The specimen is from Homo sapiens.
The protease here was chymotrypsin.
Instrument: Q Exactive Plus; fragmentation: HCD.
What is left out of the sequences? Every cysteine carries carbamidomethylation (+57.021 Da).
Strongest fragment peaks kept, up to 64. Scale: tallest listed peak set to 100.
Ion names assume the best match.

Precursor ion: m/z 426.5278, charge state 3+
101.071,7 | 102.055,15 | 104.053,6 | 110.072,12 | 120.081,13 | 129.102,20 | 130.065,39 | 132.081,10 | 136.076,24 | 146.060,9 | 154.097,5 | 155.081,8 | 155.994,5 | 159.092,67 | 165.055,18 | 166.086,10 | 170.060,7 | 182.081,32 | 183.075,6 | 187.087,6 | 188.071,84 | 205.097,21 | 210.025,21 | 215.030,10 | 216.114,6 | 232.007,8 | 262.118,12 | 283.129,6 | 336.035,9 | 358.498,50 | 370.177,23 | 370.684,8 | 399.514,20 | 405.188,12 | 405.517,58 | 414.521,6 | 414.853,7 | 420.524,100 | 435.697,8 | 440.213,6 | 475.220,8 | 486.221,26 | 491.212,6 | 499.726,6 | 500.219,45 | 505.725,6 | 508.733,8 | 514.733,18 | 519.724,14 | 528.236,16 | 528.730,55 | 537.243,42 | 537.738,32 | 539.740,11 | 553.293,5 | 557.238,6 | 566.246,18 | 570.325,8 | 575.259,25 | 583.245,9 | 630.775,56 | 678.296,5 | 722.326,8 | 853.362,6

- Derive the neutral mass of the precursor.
  1276.562 Da, the result of (m/z minus 1.00728) times 3.

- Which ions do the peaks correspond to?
  205.097 (y1 +W); 262.118 (y2 +G); 678.296 (y5 +RME); 475.220 (y7^2 +RD); 539.740 (y8^2 +E); 575.259 (y9^2 +A); 508.733 (b8^2); 537.243 (b9^2 +G); 187.087 (y1-H2O); 183.075 (b2-NH3); 583.245 (b5-NH3); 370.177 (b6-NH3^2); 435.697 (b7-NH3^2); 499.726 (b8-H2O^2); 500.219 (b8-NH3^2); 528.236 (b9-H2O^2); 528.730 (b9-NH3^2); 101.071 (a1); 420.524 (parent-H2O^3); 102.055 (Imm-E); 104.053 (Imm-M); 159.092 (Imm-W)

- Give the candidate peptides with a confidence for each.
  QAERDRMEGW
Match confidence: 99%